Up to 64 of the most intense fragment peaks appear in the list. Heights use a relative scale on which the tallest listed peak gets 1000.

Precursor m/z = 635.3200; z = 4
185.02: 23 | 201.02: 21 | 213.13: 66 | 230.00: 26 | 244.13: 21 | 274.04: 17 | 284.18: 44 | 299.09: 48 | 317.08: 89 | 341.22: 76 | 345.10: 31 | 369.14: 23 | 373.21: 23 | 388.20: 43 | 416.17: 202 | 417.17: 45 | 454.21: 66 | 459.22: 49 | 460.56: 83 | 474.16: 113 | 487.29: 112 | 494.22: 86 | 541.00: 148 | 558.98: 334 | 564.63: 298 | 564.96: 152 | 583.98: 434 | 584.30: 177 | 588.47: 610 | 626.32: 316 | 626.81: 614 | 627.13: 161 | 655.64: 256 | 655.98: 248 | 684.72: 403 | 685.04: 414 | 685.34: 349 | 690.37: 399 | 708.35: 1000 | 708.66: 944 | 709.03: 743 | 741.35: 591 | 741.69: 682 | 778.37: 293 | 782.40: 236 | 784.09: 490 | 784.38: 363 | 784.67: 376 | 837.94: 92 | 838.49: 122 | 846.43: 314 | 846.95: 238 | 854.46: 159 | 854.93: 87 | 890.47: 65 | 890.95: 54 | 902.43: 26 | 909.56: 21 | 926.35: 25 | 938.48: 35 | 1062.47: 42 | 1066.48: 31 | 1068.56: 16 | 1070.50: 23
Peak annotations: [(244.13, "y2"), (345.10, "y3"), (474.16, "y4"), (626.32, "y11^2"), (690.37, "y12^2"), (854.46, "y16^2"), (685.04, "y20^3"), (708.35, "y21^3"), (741.69, "y22^3"), (784.09, "y23^3"), (317.08, "b3"), (416.17, "b4"), (487.29, "b5"), (299.09, "b3-18"), (388.20, "a4"), (459.22, "a5"), (655.98, "y19^3 or b20^3"), (417.17, "b4 iso1")]
Proposed sequence: STQVASGEAGGITQHIGAYHVETPK (0.99)
Modifications: none
Error: -0.1 ppm
Share of listed intensity explained: 33%

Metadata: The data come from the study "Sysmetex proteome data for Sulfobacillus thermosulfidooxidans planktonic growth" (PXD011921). Experimental condition: organism: Sulfobacillus thermosulfidooxidans; strain: DSM 9293; genome: GCF_900176145.1; material: planktonic cells. Digestion protease: trypsin. Acquisition was done on LTQ Orbitrap Elite. Fragment m/z values are accurate only to about 0.5.